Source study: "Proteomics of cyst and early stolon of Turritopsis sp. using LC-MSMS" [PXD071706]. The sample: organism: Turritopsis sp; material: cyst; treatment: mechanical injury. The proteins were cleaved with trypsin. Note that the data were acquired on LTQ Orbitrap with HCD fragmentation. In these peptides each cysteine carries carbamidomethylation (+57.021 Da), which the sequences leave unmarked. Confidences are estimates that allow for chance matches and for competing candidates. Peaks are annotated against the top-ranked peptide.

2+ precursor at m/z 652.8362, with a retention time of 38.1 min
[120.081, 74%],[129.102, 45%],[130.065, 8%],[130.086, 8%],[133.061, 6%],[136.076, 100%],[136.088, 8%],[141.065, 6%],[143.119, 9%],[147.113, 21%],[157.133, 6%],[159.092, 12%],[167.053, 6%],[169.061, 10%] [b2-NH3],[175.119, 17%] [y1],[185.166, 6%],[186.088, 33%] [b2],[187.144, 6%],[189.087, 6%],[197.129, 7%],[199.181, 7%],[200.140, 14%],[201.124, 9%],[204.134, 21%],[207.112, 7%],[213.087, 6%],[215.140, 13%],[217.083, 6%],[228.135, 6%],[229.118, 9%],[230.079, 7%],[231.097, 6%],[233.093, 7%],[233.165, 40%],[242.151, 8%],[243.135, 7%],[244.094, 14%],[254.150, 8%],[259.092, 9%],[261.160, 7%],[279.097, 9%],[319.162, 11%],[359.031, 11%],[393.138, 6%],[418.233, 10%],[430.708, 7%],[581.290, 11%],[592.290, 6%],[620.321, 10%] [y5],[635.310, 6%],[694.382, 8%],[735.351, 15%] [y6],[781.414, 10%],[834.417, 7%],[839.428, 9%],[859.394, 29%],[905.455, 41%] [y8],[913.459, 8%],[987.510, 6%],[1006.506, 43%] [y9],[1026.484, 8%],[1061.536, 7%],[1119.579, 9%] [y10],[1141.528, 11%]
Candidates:
1. ANITGLDACITR [almost certain]
Calculated monoisotopic mass: 1303.6554 Da
Bonds covered: 6 of 11
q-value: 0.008
Measured neutral mass: 1303.658 Da